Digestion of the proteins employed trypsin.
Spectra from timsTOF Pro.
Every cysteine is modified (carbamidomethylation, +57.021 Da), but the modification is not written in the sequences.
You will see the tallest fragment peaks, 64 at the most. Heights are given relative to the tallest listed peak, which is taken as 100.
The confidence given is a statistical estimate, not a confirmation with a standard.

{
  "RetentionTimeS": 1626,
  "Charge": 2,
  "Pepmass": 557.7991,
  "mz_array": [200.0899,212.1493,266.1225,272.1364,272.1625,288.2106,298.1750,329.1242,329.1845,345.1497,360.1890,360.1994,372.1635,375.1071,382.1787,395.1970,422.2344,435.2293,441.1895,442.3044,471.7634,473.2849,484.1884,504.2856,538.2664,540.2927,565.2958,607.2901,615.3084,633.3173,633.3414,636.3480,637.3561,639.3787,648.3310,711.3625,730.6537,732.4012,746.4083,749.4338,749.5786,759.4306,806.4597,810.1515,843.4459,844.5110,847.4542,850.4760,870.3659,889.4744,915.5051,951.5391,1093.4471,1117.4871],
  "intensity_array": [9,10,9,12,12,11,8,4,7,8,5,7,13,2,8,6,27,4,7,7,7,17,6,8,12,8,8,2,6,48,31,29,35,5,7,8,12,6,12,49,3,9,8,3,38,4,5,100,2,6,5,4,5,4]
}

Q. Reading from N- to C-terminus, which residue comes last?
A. R, that is, arginine.

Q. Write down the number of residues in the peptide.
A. The peptide has 9 residues.

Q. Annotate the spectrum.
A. 360.1994 is y3; 473.2849 is y4; 636.3480 is y5; 749.4338 is y6; 850.4760 is y7; 951.5391 is y8; 272.1364 is y2-NH3; 732.4012 is y6-NH3

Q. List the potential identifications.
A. YTTIYLANR (secure, 99%)